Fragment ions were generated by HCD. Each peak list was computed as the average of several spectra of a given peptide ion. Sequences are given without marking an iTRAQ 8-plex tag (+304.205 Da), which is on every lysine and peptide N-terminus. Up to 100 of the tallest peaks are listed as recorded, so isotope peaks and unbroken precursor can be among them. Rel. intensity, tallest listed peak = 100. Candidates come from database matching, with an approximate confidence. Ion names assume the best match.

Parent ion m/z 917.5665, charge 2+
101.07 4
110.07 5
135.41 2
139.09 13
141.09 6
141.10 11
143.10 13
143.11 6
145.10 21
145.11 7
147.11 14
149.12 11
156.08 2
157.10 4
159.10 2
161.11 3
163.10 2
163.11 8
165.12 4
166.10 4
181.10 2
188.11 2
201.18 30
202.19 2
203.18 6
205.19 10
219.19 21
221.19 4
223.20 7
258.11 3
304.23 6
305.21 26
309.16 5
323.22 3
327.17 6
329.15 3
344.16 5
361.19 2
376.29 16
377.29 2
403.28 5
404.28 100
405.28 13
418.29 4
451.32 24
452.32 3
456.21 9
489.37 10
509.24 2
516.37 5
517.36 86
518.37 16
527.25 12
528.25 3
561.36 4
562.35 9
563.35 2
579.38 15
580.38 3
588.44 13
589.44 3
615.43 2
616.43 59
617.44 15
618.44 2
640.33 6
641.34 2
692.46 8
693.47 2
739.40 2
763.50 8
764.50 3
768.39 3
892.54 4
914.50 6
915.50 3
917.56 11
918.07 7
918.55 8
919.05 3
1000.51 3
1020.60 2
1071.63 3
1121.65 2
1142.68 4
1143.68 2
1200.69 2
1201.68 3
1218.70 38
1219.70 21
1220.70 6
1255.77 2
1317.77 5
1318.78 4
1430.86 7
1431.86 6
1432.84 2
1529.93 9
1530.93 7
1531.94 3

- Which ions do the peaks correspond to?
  [(404.28, "b1"), (517.36, "b2"), (616.43, "b3"), (1218.70, "y8"), (305.21, "intact tag"), (451.32, "y1"), (1219.70, "y8 13C"), (518.37, "b2 13C"), (376.29, "a1"), (617.44, "b3 13C"), (579.38, "y2"), (588.44, "a3"), (405.28, "b1 13C"), (527.25, "int PTQEA"), (917.56, "p++"), (489.37, "a2"), (562.35, "y2-NH3"), (456.21, "int PTQE"), (692.46, "y3"), (763.50, "y4"), (1430.86, "y10"), (918.07, "p++ 13C"), (327.17, "int PTQ"), (1220.70, "y8 13C2"), (640.33, "int PTQEAI"), (1431.86, "y10 13C"), (1317.77, "y9"), (309.16, "int PTQ-H2O"), (101.07, "Imm-Q"), (892.54, "y5"), (1318.78, "y9 13C"), (561.36, "y2-H2O"), (1142.68, "b8"), (452.32, "y1 13C"), (528.25, "int PTQEA 13C"), (1071.63, "b7"), (589.44, "a3 13C"), (764.50, "y4 13C"), (1201.68, "y8-NH3"), (580.38, "y2 13C"), (329.15, "int QEA"), (258.11, "int QE"), (377.29, "a1 13C"), (1143.68, "b8 13C"), (1121.65, "y7"), (1255.77, "b9"), (641.34, "int PTQEAI 13C"), (1020.60, "y6"), (618.44, "b3 13C2"), (1432.84, "y10 13C2"), (563.35, "y2-NH3 13C"), (1200.69, "y8-H2O"), (693.47, "y3 13C")]

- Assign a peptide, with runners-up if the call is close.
  VLVPTQEAIQK - almost certain, 99%

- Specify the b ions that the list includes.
  b1, b2, b3, b7, b8 and b9.